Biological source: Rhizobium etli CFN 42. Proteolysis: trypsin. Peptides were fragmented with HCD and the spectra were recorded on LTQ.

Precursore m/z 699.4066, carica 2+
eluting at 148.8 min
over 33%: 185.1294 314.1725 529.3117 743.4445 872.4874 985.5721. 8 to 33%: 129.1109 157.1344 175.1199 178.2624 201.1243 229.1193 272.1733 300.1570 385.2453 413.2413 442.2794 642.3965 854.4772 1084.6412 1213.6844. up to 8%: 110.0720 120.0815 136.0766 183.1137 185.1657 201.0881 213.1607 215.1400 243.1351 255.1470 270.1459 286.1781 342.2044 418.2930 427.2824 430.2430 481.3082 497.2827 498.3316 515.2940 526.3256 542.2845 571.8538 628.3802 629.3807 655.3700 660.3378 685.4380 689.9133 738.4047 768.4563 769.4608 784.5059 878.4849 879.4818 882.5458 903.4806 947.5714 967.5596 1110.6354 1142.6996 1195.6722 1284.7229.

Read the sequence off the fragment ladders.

The precursor's neutral mass is 1396.799 Da, given m/z 699.4066 and charge 2+.

y ladder, starting at 19.018 for water plus a proton, read from the C-terminus:
y1 175.1199: +156.1021 = R
y2 272.1733: +97.0534 = P
y4 442.2794: +170.1061 = a gap consistent with A + V, or G + L/I
y5 529.3117: +87.0323 = S
y6 642.3965: +113.0848 = L/I
y7 743.4445: +101.0480 = T
y8 872.4874: +129.0429 = E
y9 985.5721: +113.0847 = L/I
y10 1084.6412: +99.0691 = V
y11 1213.6844: +129.0432 = E
y12 1284.7229: +71.0385 = A
Whole peptide (MH+) minus the last y ion: 113.08 = L/I

b series read N-terminus first; origin at a proton (1.007):
b2 185.1294: +184.1221 = a gap consistent with A + L/I
b3 314.1725: +129.0431 = E
b4 413.2413: +99.0688 = V
b5 526.3256: +113.0843 = L/I
b6 655.3700: +129.0444 = E

These singly charged ions give only part of the sequence: LAEVLETLS(170.1061 Da)PR. L stands for leucine or isoleucine, which have the same mass.

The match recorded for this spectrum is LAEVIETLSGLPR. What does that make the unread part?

GL accounts for the 170.1061 gap (calc. 170.106).
The peptide's calculated mass is 1396.793 Da.

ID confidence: secure, 99%
Peak assignments: 985.5721: y9, 872.4874: y8, 314.1725: b3, 743.4445: y7, 185.1294: b2, 529.3117: y5, 1084.6412: y10, 272.1733: y2, 413.2413: b4, 1213.6844: y11, 642.3965: y6, 157.1344: a2, 442.2794: y4, 385.2453: a4, 175.1199: y1, 300.1570: int AEV, 229.1193: int EV, 201.1243: int LS, 854.4772: y8-H2O, 655.3700: b6, 255.1470: y2-NH3, 201.0881: int AE, 526.3256: b5, 1284.7229: y12, 243.1351: int IE, 498.3316: a5, 185.1657: int VI-CO, 967.5596: y9-H2O, 183.1137: int LS-H2O, 215.1400: int TL, 342.2044: int EVI, 213.1607: int VI, 1195.6722: y11-H2O, 286.1781: a3, 738.4047: b7-H2O